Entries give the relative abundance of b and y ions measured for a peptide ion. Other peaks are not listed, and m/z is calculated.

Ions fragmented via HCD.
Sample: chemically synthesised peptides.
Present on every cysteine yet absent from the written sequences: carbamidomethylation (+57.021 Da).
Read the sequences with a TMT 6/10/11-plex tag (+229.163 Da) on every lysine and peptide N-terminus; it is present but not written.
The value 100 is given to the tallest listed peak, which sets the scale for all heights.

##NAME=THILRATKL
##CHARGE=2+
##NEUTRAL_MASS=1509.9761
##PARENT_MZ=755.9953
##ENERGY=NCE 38
mass/charge|height|Annotation
331.22|60|b1
468.28|80|b2
581.36|60|b3
590.41|20|y3
590.89|40|y8++
661.44|60|y4
690.45|100|b8++
694.44|40|b4
850.55|20|b5
930.63|20|y6
1043.71|20|y7
1180.77|60|y8
END

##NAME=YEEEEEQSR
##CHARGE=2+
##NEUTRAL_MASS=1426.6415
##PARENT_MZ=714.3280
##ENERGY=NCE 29
mass/charge|height|Annotation
175.12|44|y1
262.15|9|y2
390.21|79|y3
393.23|43|b1
519.25|56|y4
522.28|46|b2
648.29|48|y5
651.32|46|b3
777.34|43|y6
780.36|63|b4
906.38|43|y7
909.40|88|b5
1035.42|58|y8
1038.45|100|b6
1166.51|53|b7
1253.54|29|b8
END

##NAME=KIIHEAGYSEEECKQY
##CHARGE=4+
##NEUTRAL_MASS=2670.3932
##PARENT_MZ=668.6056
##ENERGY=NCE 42
mass/charge|height|Annotation
182.08|25|y1
294.22|12|b1++
310.14|4|y2
317.56|15|b4+++
350.76|31|b2++
360.57|27|b5+++
384.25|15|b6+++
403.26|34|b7+++
407.30|70|b3++
457.61|3|b8+++
475.83|100|b4++
486.62|5|b9+++
540.35|96|b5++
575.87|58|b6++
587.43|25|b1
604.38|98|b7++
667.40|19|y3
685.91|20|b8++
700.51|16|b2
729.43|11|b9++
793.95|6|b10++
813.60|16|b3
827.43|15|y4
858.47|5|b11++
950.66|2|b4
956.47|7|y5
1079.70|2|b5
1085.51|2|y6
END

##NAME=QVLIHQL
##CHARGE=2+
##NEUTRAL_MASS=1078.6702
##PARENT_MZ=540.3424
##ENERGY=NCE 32
mass/charge|height|Annotation
132.10|1|y1
260.16|16|y2
358.23|7|b1
397.22|22|y3
410.77|54|b5++
457.30|16|b2
474.80|60|b6++
510.30|2|y4
570.38|53|b3
683.47|100|b4
820.52|27|b5
END

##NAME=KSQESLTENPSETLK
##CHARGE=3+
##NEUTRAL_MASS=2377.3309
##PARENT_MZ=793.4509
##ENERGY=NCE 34
mass/charge|height|Annotation
294.22|4|b1++
337.73|5|b2++
376.28|84|y1
401.76|14|b3++
466.28|59|b4++
489.36|42|y2
509.29|11|y7++
509.80|100|b5++
566.34|50|b6++
587.43|21|b1
590.41|50|y3
616.87|44|b7++
674.46|5|b2
680.88|4|y10++
681.39|34|b8++
719.45|29|y4
738.41|33|b9++
802.52|10|b3
806.48|42|y5
903.53|72|y6
931.56|18|b4
1017.58|15|y7
1018.59|25|b5
1131.68|10|b6
1146.62|5|y8
1232.73|8|b7
1247.67|5|y9
1360.75|3|y10
1361.77|9|b8
1447.78|4|y11
1475.81|12|b9
END

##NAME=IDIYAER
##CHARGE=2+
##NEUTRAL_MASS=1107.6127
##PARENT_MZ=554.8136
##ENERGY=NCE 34
mass/charge|height|Annotation
175.12|100|y1
304.16|3|y2
343.25|15|b1
375.20|3|y3
458.28|57|b2
538.26|5|y4
571.37|22|b3
651.35|31|y5
734.43|18|b4
766.37|12|y6
805.47|17|b5
934.51|17|b6
END

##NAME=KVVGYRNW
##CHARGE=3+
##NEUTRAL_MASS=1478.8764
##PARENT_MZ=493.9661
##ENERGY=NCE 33
mass/charge|height|Annotation
205.10|28|y1
294.22|83|b1++
319.14|19|y2
343.75|83|b2++
393.29|82|b3++
421.80|57|b4++
503.33|100|b5++
695.33|52|y5
794.39|45|y6
893.46|32|y7
END

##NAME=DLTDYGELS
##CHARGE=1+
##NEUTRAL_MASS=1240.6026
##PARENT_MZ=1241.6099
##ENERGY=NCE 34
mass/charge|height|Annotation
345.20|49|b1
458.28|23|b2
559.33|17|b3
674.36|100|b4
837.42|16|b5
894.44|18|b6
1023.48|32|b7
1136.57|7|b8
END

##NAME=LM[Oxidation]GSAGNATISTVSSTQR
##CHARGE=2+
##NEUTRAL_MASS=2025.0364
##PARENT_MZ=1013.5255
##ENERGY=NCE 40
mass/charge|height|Annotation
175.12|90|y1
303.18|20|y2
343.25|100|b1
404.23|11|y3
490.29|12|b2
491.26|13|y4
578.29|18|y5
634.34|9|b4
677.36|19|y6
778.41|10|y7
865.44|17|y8
947.48|15|b8
978.52|23|y9
1048.53|12|b9
1079.57|16|y10
1150.61|9|y11
1321.67|12|y13
1536.76|9|y16
END